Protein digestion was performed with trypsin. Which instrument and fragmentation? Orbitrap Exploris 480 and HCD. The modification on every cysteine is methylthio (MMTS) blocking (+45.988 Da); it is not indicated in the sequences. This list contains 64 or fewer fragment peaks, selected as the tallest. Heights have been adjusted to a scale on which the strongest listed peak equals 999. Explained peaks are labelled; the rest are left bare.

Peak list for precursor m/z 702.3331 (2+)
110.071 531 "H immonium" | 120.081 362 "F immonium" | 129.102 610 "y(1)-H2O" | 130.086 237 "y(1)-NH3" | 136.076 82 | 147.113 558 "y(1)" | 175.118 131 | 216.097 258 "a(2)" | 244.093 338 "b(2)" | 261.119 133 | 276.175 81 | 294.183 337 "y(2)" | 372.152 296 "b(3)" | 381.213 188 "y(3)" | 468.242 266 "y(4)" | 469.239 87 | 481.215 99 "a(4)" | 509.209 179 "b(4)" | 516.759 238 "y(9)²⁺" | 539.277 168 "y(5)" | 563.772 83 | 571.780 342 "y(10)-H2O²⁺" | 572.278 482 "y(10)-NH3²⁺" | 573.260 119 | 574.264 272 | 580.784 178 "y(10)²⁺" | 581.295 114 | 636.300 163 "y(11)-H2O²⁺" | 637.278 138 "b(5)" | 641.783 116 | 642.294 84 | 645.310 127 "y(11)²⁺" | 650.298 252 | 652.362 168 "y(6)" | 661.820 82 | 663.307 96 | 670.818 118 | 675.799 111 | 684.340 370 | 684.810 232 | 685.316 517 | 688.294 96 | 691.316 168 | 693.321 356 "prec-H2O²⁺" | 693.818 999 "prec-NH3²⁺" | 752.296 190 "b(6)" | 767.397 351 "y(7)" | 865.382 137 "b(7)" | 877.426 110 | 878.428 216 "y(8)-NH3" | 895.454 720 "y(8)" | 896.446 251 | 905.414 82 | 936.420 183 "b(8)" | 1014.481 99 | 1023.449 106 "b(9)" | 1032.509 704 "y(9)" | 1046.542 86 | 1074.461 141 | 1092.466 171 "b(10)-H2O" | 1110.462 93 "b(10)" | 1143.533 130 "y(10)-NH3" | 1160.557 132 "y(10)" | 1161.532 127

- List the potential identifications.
  NEQHQDLASSFK
P(correct): 99%

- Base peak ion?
  mz=693.818; ion=prec-NH3²⁺; description=the whole peptide after loss of ammonia

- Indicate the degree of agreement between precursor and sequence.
  Using the theoretical m/z of 702.3311, one obtains an error of +2.8 ppm.

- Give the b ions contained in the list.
  b2, b3, b4, b5, b6, b7, b8, b9 and b10.

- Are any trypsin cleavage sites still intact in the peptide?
  Missed sites: 0.